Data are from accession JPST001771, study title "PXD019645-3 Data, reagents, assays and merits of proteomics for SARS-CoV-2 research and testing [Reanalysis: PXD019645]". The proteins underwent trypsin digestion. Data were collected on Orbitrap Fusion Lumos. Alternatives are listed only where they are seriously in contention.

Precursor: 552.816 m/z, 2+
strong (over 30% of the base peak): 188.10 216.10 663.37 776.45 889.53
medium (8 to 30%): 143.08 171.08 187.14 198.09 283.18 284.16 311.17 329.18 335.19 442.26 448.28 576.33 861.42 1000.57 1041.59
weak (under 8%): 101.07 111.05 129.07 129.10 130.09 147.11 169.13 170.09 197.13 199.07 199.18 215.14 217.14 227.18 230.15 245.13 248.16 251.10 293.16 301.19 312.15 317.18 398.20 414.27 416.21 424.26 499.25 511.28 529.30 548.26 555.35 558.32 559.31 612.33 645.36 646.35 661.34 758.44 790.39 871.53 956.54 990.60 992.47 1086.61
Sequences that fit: {"NTLLSQISTK": 0.99}
Molecular formula: C47H85N13O17
Calculated monoisotopic mass: 1103.6186 Da
Intensity explained: 79%
Bond coverage: 8 of 9
Order not shown by the fragments: N1-T2
Peaks accounted for: {"101.07": "imm. Q", "129.10": "y1-H2O", "130.09": "y1-NH3", "147.11": "y1", "187.14": "internal TL-CO", "188.10": "a2", "197.13": "internal TL-H2O", "198.09": "b2-H2O", "199.07": "b2-NH3", "199.18": "internal LL-CO", "215.14": "internal TL", "216.10": "b2", "227.18": "internal LL", "230.15": "y2-H2O", "248.16": "y2", "301.19": "a3", "311.17": "b3-H2O", "312.15": "b3-NH3", "317.18": "y3-H2O", "329.18": "b3", "335.19": "y3", "414.27": "a4", "416.21": "internal SQIS", "424.26": "b4-H2O", "442.26": "b4", "448.28": "y4", "511.28": "b5-H2O", "529.30": "b5", "558.32": "y5-H2O", "559.31": "y5-NH3", "576.33": "y5", "645.36": "y6-H2O", "646.35": "y6-NH3", "663.37": "y6", "758.44": "y7-H2O", "776.45": "y7", "871.53": "y8-H2O", "889.53": "y8"}